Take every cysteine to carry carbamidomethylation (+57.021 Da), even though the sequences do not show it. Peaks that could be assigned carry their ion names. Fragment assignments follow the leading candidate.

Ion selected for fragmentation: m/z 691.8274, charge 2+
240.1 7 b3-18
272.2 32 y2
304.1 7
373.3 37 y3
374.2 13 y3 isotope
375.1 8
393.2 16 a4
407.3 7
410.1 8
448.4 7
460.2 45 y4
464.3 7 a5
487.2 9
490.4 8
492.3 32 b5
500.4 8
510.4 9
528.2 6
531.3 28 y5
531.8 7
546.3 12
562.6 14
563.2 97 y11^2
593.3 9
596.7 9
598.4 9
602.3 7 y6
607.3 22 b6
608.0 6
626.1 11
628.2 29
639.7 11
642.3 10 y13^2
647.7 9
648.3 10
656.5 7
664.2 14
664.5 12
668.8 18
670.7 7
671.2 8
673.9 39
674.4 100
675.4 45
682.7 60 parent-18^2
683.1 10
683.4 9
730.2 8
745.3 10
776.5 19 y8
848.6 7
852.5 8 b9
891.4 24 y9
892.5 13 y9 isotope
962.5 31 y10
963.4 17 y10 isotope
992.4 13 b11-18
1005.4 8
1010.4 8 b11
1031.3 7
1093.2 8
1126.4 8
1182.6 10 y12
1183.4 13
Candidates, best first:
1. VTGYADSSAASTPR, probability 99%
PTMs: none; Explained intensity: 50%; Bonds covered: 11 of 13; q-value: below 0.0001; Source protein: Cyclic nucleotide-binding domain-containing protein (AB1Y20_021485, A0AB34JIU5)

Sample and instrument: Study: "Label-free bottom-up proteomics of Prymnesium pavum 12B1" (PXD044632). The sample was taken from Prymnesium parvum. Sample conditions: strain: 12B1; material: lyophilized cell pellet; extract: tryptic peptides (urea/SDS lysate). Digestion: trypsin. Instrument used: Orbitrap Fusion. Fragmentation used: CID. Low-resolution MS/MS; allow 0.5 m/z on fragment masses.